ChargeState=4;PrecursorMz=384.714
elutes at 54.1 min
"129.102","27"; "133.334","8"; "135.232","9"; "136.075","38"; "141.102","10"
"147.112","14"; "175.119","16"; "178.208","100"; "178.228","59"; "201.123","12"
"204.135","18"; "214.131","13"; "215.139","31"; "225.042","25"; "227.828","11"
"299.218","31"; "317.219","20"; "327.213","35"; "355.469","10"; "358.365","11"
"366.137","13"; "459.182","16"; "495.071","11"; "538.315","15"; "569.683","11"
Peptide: RGIPNYEFK(+114.04)LGK
Estimated probability: 0.99
Mods: a diglycine remnant of ubiquitin on K9
Calculated monoisotopic mass: 1534.8256 Da
Explained intensity: 37%
Backbone bonds with an ion: 6 of 11
Source protein: Ubiquitin recognition factor in ER-associated degradation protein 1 (UFD1, Q92890)
Measured neutral mass: 1534.827 Da
Order not shown by the fragments: R1-G2, P4-N5, Y6-K9
Peak labels: y1-H2O = 129.102, imm(Y) = 136.075, y1 = 147.112, y2 = 204.135, b2 = 214.131, a3 = 299.218, y3 = 317.219, b3 = 327.213, b5 = 538.315

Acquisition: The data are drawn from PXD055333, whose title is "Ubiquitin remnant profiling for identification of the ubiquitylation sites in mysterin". The biological source of the sample is Homo sapiens. Sample conditions: strain: HEK293T; material: cells; genotype: mysterin wild type overexpression; extract: K-ε-GG ubiquitin remnant peptide enrichment. The digestion used trypsin. The fragmentation method was HCD, and the measurements were made on Orbitrap Fusion Lumos.